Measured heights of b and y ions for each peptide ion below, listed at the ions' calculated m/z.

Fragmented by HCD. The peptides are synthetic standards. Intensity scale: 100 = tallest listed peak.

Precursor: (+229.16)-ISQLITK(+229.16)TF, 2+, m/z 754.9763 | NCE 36
166.086: 4% <y1>
343.254: 65% <b1>
430.286: 27% <b2>
540.337: 10% <y7++>
558.345: 62% <b3>
621.913: 49% <b7++>
624.392: 33% <y3>
671.429: 83% <b4>
672.437: 53% <b8++>
725.440: 75% <y4>
784.513: 67% <b5>
838.524: 49% <y5>
885.561: 32% <b6>
951.608: 36% <y6>
1079.666: 17% <y7>
1166.698: 100% <y8>

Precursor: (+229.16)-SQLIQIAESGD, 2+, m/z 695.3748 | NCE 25
134.045: 7% <y1>
191.066: 13% <y2>
278.098: 45% <y3>
407.141: 16% <y4>
478.178: 22% <y5>
558.345: 21% <b3>
591.262: 9% <y6>
671.429: 49% <b4>
719.321: 6% <y7>
799.488: 100% <b5>
912.572: 68% <b6>
983.609: 51% <b7>
1112.651: 34% <b8>

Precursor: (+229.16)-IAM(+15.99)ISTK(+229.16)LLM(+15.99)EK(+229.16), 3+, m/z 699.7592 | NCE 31
343.254: 100% <b1>
376.276: 50% <y1>
414.291: 33% <b2>
505.318: 33% <y2>
610.378: 50% <b7++>
618.393: 33% <y6++>
652.354: 33% <y3>
666.920: 67% <b8++>
668.917: 17% <y7++>
712.433: 33% <y8++>
723.462: 50% <b9++>
765.438: 33% <y4>
768.975: 17% <y9++>
796.980: 17% <b10++>
861.501: 33% <b11++>
878.012: 50% <y11++>
878.522: 67% <y5>

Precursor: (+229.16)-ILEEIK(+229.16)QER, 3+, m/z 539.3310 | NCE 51
175.119: 100% <y1>
304.162: 14% <y2>
343.254: 97% <b1>
395.243: 1% <y4++>
432.220: 14% <y3>
451.785: 3% <y5++>
456.338: 67% <b2>
516.306: 3% <y6++>
580.827: 1% <y7++>
585.381: 77% <b3>
592.886: 1% <b6++>
637.369: 2% <y8++>
714.424: 60% <b4>
789.478: 3% <y4>
827.508: 8% <b5>
902.562: 3% <y5>
1031.605: 2% <y6>
1160.647: 2% <y7>
1273.731: 3% <y8>

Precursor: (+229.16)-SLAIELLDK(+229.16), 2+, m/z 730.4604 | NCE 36
317.202: 33% <b1>
376.276: 100% <y1>
430.286: 39% <b2>
491.303: 27% <y2>
501.323: 70% <b3>
604.387: 26% <y3>
614.407: 38% <b4>
717.471: 31% <y4>
743.450: 59% <b5>
846.513: 34% <y5>
856.534: 38% <b6>
959.597: 25% <y6>
969.618: 17% <b7>
1030.635: 25% <y7>
1084.645: 41% <b8>
1143.719: 13% <y8>

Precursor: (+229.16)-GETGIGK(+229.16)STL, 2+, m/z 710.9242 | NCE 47
132.102: 1% <y1>
233.150: 2% <y2>
287.192: 46% <b1>
416.234: 80% <b2>
517.282: 41% <b3>
551.337: 8% <b7++>
574.303: 100% <b4>
594.853: 3% <b8++>
645.377: 2% <b9++>
677.440: 8% <y4>
687.387: 32% <b5>
734.461: 31% <y5>
744.409: 20% <b6>
847.545: 5% <y6>
904.567: 7% <y7>
1005.614: 5% <y8>
1134.657: 2% <y9>

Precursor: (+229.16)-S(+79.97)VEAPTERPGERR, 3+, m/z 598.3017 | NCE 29
175.119: 100% <y1>
331.220: 13% <y2>
385.723: 25% <y6++>
397.169: 12% <b1>
450.244: 4% <y7++>
549.294: 22% <y9++>
584.813: 58% <y10++>
590.284: 23% <b8++>
614.337: 10% <y5>
625.280: 21% <b3>
649.334: 8% <y11++>
696.317: 8% <b4>
698.868: 15% <y12++>
731.842: 16% <b11++>
809.893: 49% <b12++>

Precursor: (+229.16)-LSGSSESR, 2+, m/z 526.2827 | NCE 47
175.119: 88% <y1>
262.151: 100% <y2>
343.254: 31% <b1>
430.286: 17% <b2>
487.308: 16% <b3>
574.340: 34% <b4>
622.279: 15% <y6>
661.372: 23% <b5>
709.311: 20% <y7>
790.414: 15% <b6>

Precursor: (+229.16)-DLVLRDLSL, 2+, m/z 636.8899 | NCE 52
132.102: 12% <y1>
219.134: 11% <y2>
345.197: 98% <b1>
413.771: 5% <b5++>
458.281: 100% <b2>
471.285: 7% <b6++>
557.350: 76% <b3>
603.346: 6% <y5>
670.434: 11% <b4>
716.430: 3% <y6>
815.499: 11% <y7>
928.583: 5% <y8>

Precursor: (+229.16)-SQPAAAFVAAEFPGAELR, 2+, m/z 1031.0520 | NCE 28
175.119: 12% <y1>
288.203: 30% <y2>
317.202: 26% <b1>
445.261: 100% <b2>
542.314: 2% <b3>
545.304: 2% <y5>
613.351: 17% <b4>
642.357: 23% <y6>
684.388: 27% <b5>
755.425: 24% <b6>
789.425: 44% <y7>
808.925: 4% <y16++>
902.493: 18% <b7>
918.468: 10% <y8>
989.505: 18% <y9>
1001.562: 24% <b8>
1060.542: 29% <y10>
1072.599: 13% <b9>
1143.636: 11% <b10>
1159.611: 13% <y11>
1272.679: 27% <b11>
1306.679: 18% <y12>
1377.716: 20% <y13>
1419.747: 17% <b12>
1448.753: 11% <y14>
1519.790: 2% <y15>
1616.843: 48% <y16>
1744.902: 4% <y17>
1773.901: 5% <b16>

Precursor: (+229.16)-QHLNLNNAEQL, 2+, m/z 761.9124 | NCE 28
132.102: 3% <y1>
260.160: 23% <y2>
358.229: 5% <b1>
389.203: 5% <y3>
418.253: 8% <b5++>
460.240: 2% <y4>
475.274: 23% <b6++>
495.288: 18% <b2>
532.296: 69% <b7++>
567.815: 98% <b8++>
608.372: 23% <b3>
632.336: 100% <b9++>
696.365: 58% <b10++>
722.415: 23% <b4>
835.499: 24% <b5>
949.542: 18% <b6>
1063.585: 18% <b7>
1134.622: 19% <b8>
1263.664: 31% <b9>

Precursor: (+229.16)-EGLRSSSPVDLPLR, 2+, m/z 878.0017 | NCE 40
175.119: 50% <y1>
288.203: 5% <y2>
359.213: 9% <b1>
385.256: 15% <y3>
416.234: 6% <b2>
498.340: 100% <y4>
529.318: 5% <b3>
571.822: 3% <b9++>
613.367: 4% <y5>
629.335: 49% <b10++>
685.419: 2% <b4>
685.878: 4% <b11++>
698.899: 7% <y13++>
734.404: 3% <b12++>
809.488: 6% <y7>
983.552: 3% <y9>
1070.584: 8% <y10>
1257.664: 59% <b10>